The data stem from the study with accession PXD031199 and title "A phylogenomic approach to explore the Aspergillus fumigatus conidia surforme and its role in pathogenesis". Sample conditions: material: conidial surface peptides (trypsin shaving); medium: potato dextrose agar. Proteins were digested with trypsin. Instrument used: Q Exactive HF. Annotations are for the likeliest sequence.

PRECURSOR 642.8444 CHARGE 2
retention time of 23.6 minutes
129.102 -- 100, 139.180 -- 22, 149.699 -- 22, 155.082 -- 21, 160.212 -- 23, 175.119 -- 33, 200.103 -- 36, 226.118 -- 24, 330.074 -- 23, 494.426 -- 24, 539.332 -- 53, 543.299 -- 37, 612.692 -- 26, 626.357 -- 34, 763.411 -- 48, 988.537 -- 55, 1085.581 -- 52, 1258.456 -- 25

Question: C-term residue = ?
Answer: Arginine (R)

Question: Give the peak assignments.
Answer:
  175.119 y1
  539.332 y5
  626.357 y6
  763.411 y7
  988.537 y9
  1085.581 y10
  543.299 y10 2+
  200.103 b2
  226.118 internal QP

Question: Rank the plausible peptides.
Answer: AQPPQHSPVAPR - confident

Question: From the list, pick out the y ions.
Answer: y1, y5, y6, y7, y9 and y10.

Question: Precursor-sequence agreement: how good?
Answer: The expected m/z is 642.8440, making the error +0.6 ppm.